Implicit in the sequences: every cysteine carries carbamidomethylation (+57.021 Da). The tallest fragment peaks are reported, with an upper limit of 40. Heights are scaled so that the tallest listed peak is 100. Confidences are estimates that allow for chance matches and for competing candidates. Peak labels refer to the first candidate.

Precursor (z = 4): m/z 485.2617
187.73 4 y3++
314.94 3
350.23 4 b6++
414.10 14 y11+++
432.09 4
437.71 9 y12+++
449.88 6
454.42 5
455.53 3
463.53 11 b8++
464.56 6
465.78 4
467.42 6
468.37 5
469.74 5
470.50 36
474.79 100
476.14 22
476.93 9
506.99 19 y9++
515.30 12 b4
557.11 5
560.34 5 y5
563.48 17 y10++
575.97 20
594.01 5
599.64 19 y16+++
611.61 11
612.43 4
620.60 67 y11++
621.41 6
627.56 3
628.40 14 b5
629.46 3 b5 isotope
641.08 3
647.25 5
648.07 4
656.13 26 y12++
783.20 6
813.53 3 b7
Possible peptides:
#1 [Carbamyl]-VKDELANIDHSIADVKK (moderate)
#2 VK[Carbamyl]DELANIDHSIADVKK (very low)
These differ only in where the modification sits.
From protein: Petrobactin-binding protein YclQ (yclQ, P94421)
Residues: 169-185
Organism: Bacillus subtilis
Measured neutral mass: 1937.018 Da

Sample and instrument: organism=Bacillus subtilis subsp. subtilis str. 168. The sample: strain: 168 trp+; material: cells; extract: Lys-C digest; method: LTQ Orbitrap Elite, CID. Fragmentation = CID. Fragments were measured at unit resolution, so match them within 0.5 m/z.